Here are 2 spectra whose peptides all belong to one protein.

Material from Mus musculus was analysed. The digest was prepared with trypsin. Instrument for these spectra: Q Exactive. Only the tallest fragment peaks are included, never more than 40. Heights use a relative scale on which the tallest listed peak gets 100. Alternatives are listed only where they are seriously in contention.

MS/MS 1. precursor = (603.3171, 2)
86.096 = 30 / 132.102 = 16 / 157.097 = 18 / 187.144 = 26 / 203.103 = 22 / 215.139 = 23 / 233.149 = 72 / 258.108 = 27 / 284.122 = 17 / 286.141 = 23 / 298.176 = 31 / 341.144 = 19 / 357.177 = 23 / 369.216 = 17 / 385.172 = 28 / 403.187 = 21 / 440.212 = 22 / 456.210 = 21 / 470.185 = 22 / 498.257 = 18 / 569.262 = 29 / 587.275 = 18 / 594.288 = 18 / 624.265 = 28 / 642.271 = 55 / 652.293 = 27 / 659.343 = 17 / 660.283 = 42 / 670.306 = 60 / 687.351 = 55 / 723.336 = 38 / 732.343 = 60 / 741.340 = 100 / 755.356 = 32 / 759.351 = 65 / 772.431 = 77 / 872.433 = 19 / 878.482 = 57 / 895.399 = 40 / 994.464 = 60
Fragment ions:
| m/z | ion |
|---|---|
| 86.096 | L/I immonium |
| 132.102 | y1 |
| 157.097 | b2 |
| 215.139 | y2-H2O |
| 233.149 | y2 |
| 258.108 | internal GEA |
| 286.141 | b3 |
| 357.177 | b4 |
| 440.212 | b5-H2O |
| 569.262 | b6-H2O |
| 670.306 | b7-H2O |
| 741.340 | b8-H2O |
| 759.351 | b8 |
| 872.433 | b9 |
Candidate: VGEATETALTTL
ID confidence: firm, 99%

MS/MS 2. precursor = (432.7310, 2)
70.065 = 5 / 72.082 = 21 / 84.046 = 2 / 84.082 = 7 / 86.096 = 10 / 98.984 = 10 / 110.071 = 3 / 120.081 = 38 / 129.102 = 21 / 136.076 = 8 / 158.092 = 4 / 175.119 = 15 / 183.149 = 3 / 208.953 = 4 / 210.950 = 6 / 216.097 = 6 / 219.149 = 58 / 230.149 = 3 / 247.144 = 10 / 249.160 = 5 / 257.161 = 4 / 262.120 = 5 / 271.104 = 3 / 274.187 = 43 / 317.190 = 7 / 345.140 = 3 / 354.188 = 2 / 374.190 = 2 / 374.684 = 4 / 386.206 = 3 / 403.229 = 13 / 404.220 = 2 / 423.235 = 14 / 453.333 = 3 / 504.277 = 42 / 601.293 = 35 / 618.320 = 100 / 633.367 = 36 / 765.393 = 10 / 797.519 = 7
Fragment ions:
| m/z | ion |
|---|---|
| 72.082 | V immonium |
| 84.046 | E-H2O immonium |
| 120.081 | F immonium |
| 158.092 | y1-NH3 |
| 175.119 | y1 |
| 216.097 | internal NT |
| 219.149 | a2 |
| 247.144 | b2 |
| 257.161 | y2-NH3 |
| 262.120 | internal FN |
| 274.187 | y2 |
| 345.140 | internal NTE |
| 374.190 | y6-H2O^2 |
| 374.684 | y6-NH3^2 |
| 386.206 | y3-NH3 |
| 403.229 | y3 |
| 504.277 | y4 |
| 601.293 | y5-NH3 |
| 618.320 | y5 |
| 765.393 | y6 |
Candidate: VFNTEVR
ID confidence: firm, 99%

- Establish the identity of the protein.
  Sarcoplasmic/endoplasmic reticulum calcium ATPase 1 (Atp2a1, Q8R429).

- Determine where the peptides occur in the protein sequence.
  VGEATETALTTL (437-448), VFNTEVR (454-460).

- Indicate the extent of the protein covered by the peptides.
  Out of 994 residues, 19; that is 2%.